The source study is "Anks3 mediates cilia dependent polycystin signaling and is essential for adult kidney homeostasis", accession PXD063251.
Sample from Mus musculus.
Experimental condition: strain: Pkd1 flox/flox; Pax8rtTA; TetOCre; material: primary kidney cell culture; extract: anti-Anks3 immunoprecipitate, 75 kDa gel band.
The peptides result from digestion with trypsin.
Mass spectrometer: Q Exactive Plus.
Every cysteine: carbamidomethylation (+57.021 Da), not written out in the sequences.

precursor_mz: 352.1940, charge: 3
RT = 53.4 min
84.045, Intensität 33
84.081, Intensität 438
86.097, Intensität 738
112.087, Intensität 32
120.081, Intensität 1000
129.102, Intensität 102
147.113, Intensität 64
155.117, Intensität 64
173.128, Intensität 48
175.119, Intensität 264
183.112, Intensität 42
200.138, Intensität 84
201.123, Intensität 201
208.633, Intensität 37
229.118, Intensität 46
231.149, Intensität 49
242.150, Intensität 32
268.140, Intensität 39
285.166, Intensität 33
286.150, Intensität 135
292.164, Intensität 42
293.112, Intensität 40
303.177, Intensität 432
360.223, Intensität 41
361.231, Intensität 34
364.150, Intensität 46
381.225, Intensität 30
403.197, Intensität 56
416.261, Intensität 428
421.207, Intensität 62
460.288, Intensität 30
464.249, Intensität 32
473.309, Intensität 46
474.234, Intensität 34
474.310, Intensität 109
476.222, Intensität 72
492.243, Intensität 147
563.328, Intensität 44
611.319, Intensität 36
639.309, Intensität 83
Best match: KYEAFLQR
Estimated confidence: 0.99
Could also be: nothing close
Formula: C49H75N13O13; Precursor error: -0.5 ppm; Matched intensity: 79%; Bonds covered: 6 of 7; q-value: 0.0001; Organism: Mus musculus
Peak annotations:
m/z 120.081: Imm-F
m/z 86.097: Imm-L/I
m/z 84.081: Imm-K-NH3
m/z 303.177: y2
m/z 416.261: y3
m/z 175.119: y1
m/z 492.243: b4
m/z 286.150: y2-NH3
m/z 639.309: b5
m/z 421.207: b3
m/z 403.197: b3-H2O
m/z 364.150: int(YEA)
m/z 563.328: y4
m/z 292.164: b2
m/z 293.112: int(YE)
m/z 208.633: y3^2+
m/z 611.319: a5
m/z 474.234: b4-H2O
m/z 84.045: Imm-E-H2O
m/z 285.166: y2-H2O
m/z 242.150: int(LQ)
m/z 464.249: a4
m/z 112.087: Imm-R-NH3